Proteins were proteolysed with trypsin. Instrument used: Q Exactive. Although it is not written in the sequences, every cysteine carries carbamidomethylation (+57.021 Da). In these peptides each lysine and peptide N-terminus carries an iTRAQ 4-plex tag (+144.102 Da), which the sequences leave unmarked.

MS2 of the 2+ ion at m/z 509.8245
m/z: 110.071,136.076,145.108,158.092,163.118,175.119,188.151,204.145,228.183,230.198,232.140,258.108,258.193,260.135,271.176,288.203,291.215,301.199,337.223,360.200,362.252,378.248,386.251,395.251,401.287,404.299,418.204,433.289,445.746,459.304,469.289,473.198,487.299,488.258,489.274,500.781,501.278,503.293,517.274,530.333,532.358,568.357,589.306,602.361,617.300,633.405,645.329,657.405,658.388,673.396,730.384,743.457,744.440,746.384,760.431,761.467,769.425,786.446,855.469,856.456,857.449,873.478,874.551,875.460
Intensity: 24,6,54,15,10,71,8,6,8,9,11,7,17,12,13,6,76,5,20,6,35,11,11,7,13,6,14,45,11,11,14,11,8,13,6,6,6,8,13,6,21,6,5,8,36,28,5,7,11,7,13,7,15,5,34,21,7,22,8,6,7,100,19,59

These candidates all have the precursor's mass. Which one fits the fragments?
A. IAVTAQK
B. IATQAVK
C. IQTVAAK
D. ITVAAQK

C.

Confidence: 90%
Ions assigned: y_1 +K at 291.215 | y_2 +A at 362.252 | y_3 +A at 433.289 | y_4 +V at 532.358 | y_5 +T at 633.405 | y_6 +Q at 761.467 | b_1 +I at 258.193 | b_2 +Q at 386.251 | b_3 +T at 487.299 | b_5 +VA at 657.405 | y_6-H2O at 743.457 | y_6-NH3 at 744.440 | b_3-H2O at 469.289 | b_4-H2O at 568.357 | a_1 at 230.198 | a_3 at 459.304 | cleaved tag at 145.108